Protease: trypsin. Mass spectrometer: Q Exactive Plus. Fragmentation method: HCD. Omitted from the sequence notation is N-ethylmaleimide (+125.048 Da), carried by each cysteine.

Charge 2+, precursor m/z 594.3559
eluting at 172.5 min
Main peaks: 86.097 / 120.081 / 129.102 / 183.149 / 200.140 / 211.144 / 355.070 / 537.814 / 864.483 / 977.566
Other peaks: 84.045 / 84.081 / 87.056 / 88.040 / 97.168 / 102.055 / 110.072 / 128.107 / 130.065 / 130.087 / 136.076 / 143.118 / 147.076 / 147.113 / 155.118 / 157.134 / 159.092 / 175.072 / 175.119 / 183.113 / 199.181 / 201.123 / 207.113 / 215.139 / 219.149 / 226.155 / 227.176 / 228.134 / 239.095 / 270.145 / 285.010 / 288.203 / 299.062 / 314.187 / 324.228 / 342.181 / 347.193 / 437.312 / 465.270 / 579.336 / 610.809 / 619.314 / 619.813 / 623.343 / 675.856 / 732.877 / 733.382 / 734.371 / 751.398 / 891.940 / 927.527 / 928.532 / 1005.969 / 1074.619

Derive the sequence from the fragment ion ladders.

Neutral mass 1186.697 Da (precursor m/z 594.3559, 2+).

y series, read from the C-terminus, starting from water plus a proton (19.018):
y1 147.113: +128.095 = K
y3 347.193: +200.080 = tentatively A + E, order unknown
y5 623.343: +276.150 = tentatively L/I + Y, order unknown
y6 751.398: +128.055 = Q
y7 864.483: +113.085 = L/I
y8 977.566: +113.083 = L/I
y9 1074.619: +97.053 = P
Between the last y ion and the whole peptide (MH+): 113.09 = L/I

b series, read from the N-terminus, starting from a proton (1.007):
b2 211.144: +210.137 = tentatively L/I + P, order unknown
b3 324.228: +113.084 = L/I
b4 437.312: +113.084 = L/I

Result: LPLLQ[276.150 Da][200.080 Da]K, incomplete where a mass is shown. L stands for leucine or isoleucine, which have the same mass.

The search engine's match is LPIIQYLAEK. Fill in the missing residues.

The gap of 276.150 is YL, calculated 276.147.
The gap of 200.080 is AE, calculated 200.080.
Calculated mass 1186.696 Da; observed 1186.697 Da.

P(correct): 99%
Peak labels:
  84.045 immonium E-H2O
  84.081 immonium K-NH3
  86.097 immonium L/I
  102.055 immonium E
  129.102 y1-H2O
  130.087 y1-NH3
  136.076 immonium Y
  147.113 y1
  183.149 a2
  199.181 int II-CO
  211.144 b2
  227.176 int II
  324.228 b3
  347.193 y3
  437.312 b4
  537.814 y9^2
  623.343 y5
  733.382 y6-H2O
  734.371 y6-NH3
  751.398 y6
  864.483 y7
  977.566 y8
  1074.619 y9